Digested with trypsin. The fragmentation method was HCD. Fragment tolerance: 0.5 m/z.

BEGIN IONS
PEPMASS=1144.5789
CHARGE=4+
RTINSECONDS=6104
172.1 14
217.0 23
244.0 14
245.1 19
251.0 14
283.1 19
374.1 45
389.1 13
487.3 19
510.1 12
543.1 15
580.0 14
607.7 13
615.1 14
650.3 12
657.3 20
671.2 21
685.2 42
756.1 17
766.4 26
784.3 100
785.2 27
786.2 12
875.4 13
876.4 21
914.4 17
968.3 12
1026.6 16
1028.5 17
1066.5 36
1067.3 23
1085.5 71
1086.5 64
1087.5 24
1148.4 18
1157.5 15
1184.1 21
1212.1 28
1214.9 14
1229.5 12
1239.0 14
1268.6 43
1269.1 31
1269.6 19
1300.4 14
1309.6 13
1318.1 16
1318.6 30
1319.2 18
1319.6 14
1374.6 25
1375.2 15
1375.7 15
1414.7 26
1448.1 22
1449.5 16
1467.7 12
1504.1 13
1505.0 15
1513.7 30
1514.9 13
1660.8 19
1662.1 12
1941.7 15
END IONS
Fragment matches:
784.3	b7
1085.5	y8
1268.6	y20++
685.2	b6
1066.5	b10
1513.7	y12
1318.6	y21++
1212.1	y19++
785.2	b7 M+1
1414.7	y11
766.4	b7-H2O
1374.6	y22++
1067.3	b10 M+1
1448.1	y23++
657.3	a6
1660.8	y13
914.4	b16++
251.0	b2
1514.9	y12 M+1
1309.6	y21-NH3++ or y21-H2O++
875.4	y6
1467.7	b37+++
First choice: LHTDAFVPGQPFELQFLVLENEYQVFVNSKPIC[Carbamidomethyl]QFAH[Carbamidomethyl]R
Confidence: 0.35